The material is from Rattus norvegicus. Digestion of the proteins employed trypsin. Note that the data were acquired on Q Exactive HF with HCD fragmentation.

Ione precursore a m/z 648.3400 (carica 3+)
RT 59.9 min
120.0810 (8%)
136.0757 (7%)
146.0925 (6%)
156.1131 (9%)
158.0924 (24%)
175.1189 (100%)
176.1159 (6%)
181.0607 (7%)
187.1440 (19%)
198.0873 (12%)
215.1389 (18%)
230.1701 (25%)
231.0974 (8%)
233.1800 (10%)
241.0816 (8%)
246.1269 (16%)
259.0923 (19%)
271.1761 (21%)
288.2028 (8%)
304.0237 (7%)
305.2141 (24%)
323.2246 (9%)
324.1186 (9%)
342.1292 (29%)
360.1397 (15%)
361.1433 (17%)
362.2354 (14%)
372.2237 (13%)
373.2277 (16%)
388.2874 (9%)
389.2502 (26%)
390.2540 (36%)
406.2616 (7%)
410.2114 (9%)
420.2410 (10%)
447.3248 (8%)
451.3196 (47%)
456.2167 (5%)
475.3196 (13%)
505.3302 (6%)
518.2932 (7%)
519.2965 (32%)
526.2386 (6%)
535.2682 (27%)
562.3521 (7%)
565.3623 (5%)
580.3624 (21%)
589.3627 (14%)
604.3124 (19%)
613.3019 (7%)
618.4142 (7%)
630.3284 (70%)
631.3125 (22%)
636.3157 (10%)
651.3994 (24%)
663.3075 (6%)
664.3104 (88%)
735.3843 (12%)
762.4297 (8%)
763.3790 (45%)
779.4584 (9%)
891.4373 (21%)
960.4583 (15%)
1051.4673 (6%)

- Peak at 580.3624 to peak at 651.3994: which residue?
  It works out to 71.0370, which fits alanine (A) (residue mass 71.0371).

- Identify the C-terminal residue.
  The residue is lysine (K).

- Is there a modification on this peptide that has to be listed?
  Yes. What should be reported: a TMTpro tag on the N-terminus, carbamidomethylation on C6 and a TMTpro tag on K11.

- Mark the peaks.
  451.3196 → y1 +K[+304.2071]
580.3624 → y2 +E
651.3994 → y3 +A
779.4584 → y4 +Q
420.2410 → b1 +[+304.2071]-D
535.2682 → b2 +D
664.3104 → b3 +E
763.3790 → b4 +V
891.4373 → b5 +Q
1051.4673 → b6 +C[+57.0215]
562.3521 → y2-18
762.4297 → y4-17
636.3157 → a3
735.3843 → a4
305.2141 → tag ion

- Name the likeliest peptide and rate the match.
  [+304.2071]-DDEVQC[+57.0215]IQAEK[+304.2071]
Estimated confidence: 99%

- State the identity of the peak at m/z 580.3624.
  The identity of the m/z 580.3624 peak is y2: the last 2 residues (EK), charge 1+.